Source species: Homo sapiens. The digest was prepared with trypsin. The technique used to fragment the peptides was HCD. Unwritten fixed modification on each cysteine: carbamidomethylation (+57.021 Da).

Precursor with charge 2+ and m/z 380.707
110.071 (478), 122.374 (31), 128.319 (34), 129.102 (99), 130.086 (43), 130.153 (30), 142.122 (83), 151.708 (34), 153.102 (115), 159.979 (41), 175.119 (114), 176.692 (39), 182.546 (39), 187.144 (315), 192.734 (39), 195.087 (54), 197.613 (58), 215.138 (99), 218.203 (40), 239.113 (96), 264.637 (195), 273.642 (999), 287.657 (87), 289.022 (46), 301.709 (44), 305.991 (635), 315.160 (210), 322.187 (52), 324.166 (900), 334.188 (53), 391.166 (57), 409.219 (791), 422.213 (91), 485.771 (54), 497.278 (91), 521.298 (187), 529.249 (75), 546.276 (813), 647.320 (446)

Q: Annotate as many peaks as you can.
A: 175.119 y1, 322.187 y2, 409.219 y3, 546.276 y4, 273.642 y4++, 647.320 y5, 324.166 y5++, 215.138 b2, 529.249 y4-NH3, 264.637 y4-H2O++, 315.160 y5-H2O++, 334.188 b3-H2O, 187.144 a2, 239.113 internal TH, 110.071 immonium H

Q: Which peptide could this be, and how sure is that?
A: ITHSFR 95%